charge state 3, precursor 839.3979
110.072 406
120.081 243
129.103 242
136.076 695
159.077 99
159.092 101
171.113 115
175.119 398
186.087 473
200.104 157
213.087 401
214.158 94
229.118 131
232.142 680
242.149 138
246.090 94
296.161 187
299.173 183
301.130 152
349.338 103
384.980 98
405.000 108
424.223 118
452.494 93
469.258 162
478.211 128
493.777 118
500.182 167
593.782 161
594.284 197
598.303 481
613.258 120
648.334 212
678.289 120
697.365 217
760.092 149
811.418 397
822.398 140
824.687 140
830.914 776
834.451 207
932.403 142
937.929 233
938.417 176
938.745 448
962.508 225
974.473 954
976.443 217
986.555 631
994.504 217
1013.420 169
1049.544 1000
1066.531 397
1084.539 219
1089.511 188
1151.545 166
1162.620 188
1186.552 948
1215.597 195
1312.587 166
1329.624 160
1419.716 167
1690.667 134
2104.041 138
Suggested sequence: ANIVAYHDSIMNPDYNVEFFR as its M+1 isotope
Reliability: 90%
Runners-up: none
Modified residues: none; Intensity explained: 48%; Neutral mass: 2515.172 Da (M+1 peak)
Assigned peaks: y7 974.473, y9 1186.552, imm Y 136.076, y4 598.303, b2 186.087, imm H 110.072, int(PD) 213.087, y1 175.119, y6 811.418, b10-H2O 1066.531, imm F 120.081, b10 1084.539, y5 697.365, y9++ isotope 594.284, b11 1215.597, y8 1089.511, b3 299.173, b12-NH3 1312.587, y3 469.258, y9++ 593.782, b12 1329.624, int(YH) 301.130, int(VE) 229.118, int(VA) 171.113, int(MN) 246.090

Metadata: Sample from Homo sapiens. Digestion of the proteins employed trypsin. Fragmentation | HCD.